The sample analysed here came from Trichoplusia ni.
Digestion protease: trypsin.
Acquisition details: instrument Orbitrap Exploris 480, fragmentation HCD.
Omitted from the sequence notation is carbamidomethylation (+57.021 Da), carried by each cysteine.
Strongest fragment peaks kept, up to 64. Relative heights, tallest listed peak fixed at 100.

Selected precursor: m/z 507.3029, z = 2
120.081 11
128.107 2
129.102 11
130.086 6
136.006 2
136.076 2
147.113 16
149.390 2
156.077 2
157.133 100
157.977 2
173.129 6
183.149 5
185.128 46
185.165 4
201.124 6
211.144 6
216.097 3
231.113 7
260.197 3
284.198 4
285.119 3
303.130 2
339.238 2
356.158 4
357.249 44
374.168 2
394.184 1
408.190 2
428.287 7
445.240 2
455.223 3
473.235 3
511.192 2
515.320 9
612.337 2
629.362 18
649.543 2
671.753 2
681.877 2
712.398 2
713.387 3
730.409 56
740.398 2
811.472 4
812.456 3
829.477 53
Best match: AIVTNSAPIK (firm, 99%)
PTMs: none | Theoretical neutral mass: 1012.5917 Da | Precursor mass error: -0.4 ppm | Bond coverage: 8 of 9 | Source protein: Protein mini spindles isoform X1 (LOC113499822, A0A7E5W6N2) | Species: Trichoplusia ni | Order not fixed by the main ion series: A1-I2
Marked peaks:
a2	157.133
y7	730.409
y8	829.477
b2	185.128
y3	357.249
y6	629.362
y1	147.113
y1-H2O	129.102
y5	515.320
y4	428.287
internal PI	211.144
internal VT	201.124
internal VT-CO	173.129
y1-NH3	130.086
internal PI-CO	183.149
b3	284.198
y8-H2O	811.472
internal TN	216.097
internal TNS-H2O	285.119
y7-NH3	713.387
y2	260.197
y8-NH3	812.456
y7-H2O	712.398
internal TNS	303.130
internal TNSA	374.168
y3-H2O	339.238
y6-NH3	612.337